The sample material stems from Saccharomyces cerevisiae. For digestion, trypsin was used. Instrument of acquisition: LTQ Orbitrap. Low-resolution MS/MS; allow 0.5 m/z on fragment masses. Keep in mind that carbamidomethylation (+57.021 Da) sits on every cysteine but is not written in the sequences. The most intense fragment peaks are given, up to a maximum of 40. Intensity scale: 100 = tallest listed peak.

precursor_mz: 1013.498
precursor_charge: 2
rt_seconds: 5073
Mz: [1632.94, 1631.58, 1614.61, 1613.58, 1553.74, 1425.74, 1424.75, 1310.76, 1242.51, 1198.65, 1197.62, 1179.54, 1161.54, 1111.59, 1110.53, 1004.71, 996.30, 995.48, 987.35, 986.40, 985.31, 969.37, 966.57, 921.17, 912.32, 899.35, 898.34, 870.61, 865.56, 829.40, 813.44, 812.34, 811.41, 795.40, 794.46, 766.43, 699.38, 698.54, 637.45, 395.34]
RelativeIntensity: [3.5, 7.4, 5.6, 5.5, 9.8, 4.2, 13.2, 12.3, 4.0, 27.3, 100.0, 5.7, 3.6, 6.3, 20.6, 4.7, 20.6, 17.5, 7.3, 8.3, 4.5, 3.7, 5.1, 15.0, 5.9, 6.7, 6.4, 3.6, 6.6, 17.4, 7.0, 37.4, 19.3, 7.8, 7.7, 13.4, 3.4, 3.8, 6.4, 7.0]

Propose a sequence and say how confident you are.
ANTGEENISSGTVEEILEK[Label:13C(6)] (0.99)

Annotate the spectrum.
m/z 395.34: y(3)
m/z 637.45: y(5)
m/z 766.43: y(6)
m/z 811.41: b(8)-H2O
m/z 812.34: b(8)-NH3
m/z 813.44: b(8)-NH3 M+1
m/z 829.40: b(8)
m/z 865.56: y(7)
m/z 870.61: y(16)++
m/z 898.34: b(9)-H2O
m/z 899.35: b(9)-NH3
m/z 921.17: y(17)++
m/z 966.57: y(8)
m/z 985.31: b(10)-H2O
m/z 986.40: b(10)-NH3
m/z 1004.71: precursor-H2O++
m/z 1110.53: y(10)
m/z 1111.59: y(10) M+1
m/z 1161.54: b(12)
m/z 1179.54: y(11)-H2O
m/z 1197.62: y(11)
m/z 1198.65: y(11) M+1
m/z 1242.51: b(13)-H2O
m/z 1310.76: y(12)
m/z 1424.75: y(13)
m/z 1425.74: y(13) M+1
m/z 1553.74: y(14)
m/z 1613.58: b(16)-H2O
m/z 1631.58: b(16)